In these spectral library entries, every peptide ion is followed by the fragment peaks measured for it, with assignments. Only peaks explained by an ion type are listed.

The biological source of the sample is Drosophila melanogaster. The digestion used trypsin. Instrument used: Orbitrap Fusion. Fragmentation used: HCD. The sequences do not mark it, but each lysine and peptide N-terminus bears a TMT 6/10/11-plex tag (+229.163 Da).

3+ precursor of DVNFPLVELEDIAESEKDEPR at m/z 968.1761
120.081(826) "immonium F"
175.119(1729) "y1"
183.149(1226) "int(PL-CO)"
211.144(1266) "int(PL)"
229.118(612) "int(VE)"
230.170(3926) "whole tag"
245.076(711) "int(ED)"
272.171(9360) "y2"
310.212(844) "int(PLV)"
345.196(4524) "b1"
358.160(635) "int(LED)"
401.214(3374) "y3"
416.269(1209) "a2"
437.253(693) "y5++"
439.253(832) "int(PLVE)"
444.264(2062) "b2"
530.312(963) "a3"
545.290(887) "y7++"
558.308(7339) "b3"
677.381(4448) "a4"
701.872(2081) "y10++"
705.376(10000) "b4"
802.428(767) "b5"
873.498(623) "y5"
880.448(538) "y13++"
887.518(826) "a6"
915.513(4890) "b6"
1002.535(862) "y6"
1014.580(1886) "b7"
1089.573(1453) "y7"
1099.572(1001) "y17++"
1143.624(2302) "b8"
1218.615(1327) "y8"
1251.651(554) "b18++"
1252.151(1049) "b18++ isotope"
1289.651(2076) "y9"
1402.734(1091) "y10"
1500.781(1077) "b11"
1517.763(1147) "y11"
1646.802(894) "y12"
1888.926(646) "y14"
Match confidence: almost certain

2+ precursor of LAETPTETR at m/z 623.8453
158.093(1377) "y1-NH3"
171.113(464) "int(TP-CO)"
175.119(4069) "y1"
181.097(656) "int(TP-H2O)"
199.108(617) "int(TP)"
213.087(302) "int(ET-H2O)"
230.170(8500) "whole tag"
231.098(277) "int(ET)"
259.140(1654) "y2-NH3"
276.167(10000) "y2"
310.140(690) "int(ETP-H2O)"
315.260(2984) "a1"
328.151(621) "int(ETP)"
343.255(3915) "b1"
386.297(498) "a2"
388.183(265) "y3-NH3"
405.210(298) "y3"
414.292(2372) "b2"
429.199(531) "int(ETPT)"
515.340(989) "a3"
543.335(5332) "b3"
586.285(1508) "y5-NH3"
603.311(1889) "y5"
614.843(858) "prec-H2O++"
616.388(1144) "a4"
626.372(850) "b4-H2O"
644.383(6398) "b4"
687.331(319) "y6-NH3"
704.359(2791) "y6"
814.490(472) "a6"
824.474(771) "b6-H2O"
833.403(1033) "y7"
842.484(1316) "b6"
904.440(3336) "y8"
943.533(797) "a7"
953.517(285) "b7-H2O"
971.528(1943) "b7"
Match confidence: almost certain

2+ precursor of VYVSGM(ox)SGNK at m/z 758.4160
230.170(7173) "whole tag"
301.244(2698) "a1"
329.239(3162) "b1"
376.276(1129) "y1"
464.307(1233) "a2"
490.319(356) "y2"
492.302(2859) "b2"
547.341(1387) "y3"
563.376(715) "a3"
591.371(1616) "b3"
634.373(1143) "y4"
650.408(295) "a4"
678.403(728) "b4"
717.412(828) "b5-H2O"
726.418(10000) "prec-CH4SO++"
735.425(495) "b5"
774.432(971) "y6-CH4SO"
818.462(319) "b6-CH4SO"
861.464(2194) "y7-CH4SO"
905.495(181) "b7-CH4SO"
925.463(293) "y7"
960.533(915) "y8-CH4SO"
1076.559(204) "b9-CH4SO"
1123.596(1479) "y9-CH4SO"
1187.594(185) "y9"
Match confidence: almost certain

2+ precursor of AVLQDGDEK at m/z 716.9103
230.170(10000) "whole tag"
242.150(173) "int(LQ)"
273.212(2991) "a1"
301.207(7525) "b1"
372.281(2329) "a2"
376.276(3374) "y1"
400.276(6792) "b2"
485.365(614) "a3"
487.308(580) "y2-H2O"
505.318(6785) "y2"
513.360(3568) "b3"
602.335(161) "y3-H2O"
613.424(517) "a4"
620.345(532) "y3"
641.419(1868) "b4"
677.367(5884) "y4"
707.905(417) "prec-H2O++"
708.399(660) "prec-NH3++"
756.446(4307) "b5"
774.384(179) "y5-H2O"
792.394(2359) "y5"
813.467(387) "b6"
902.443(509) "y6-H2O"
903.426(1049) "y6-NH3"
920.453(1764) "y6"
928.494(2872) "b7"
1029.543(250) "a8"
1033.537(2700) "y7"
1057.537(852) "b8"
1132.606(1442) "y8"
Match confidence: highly likely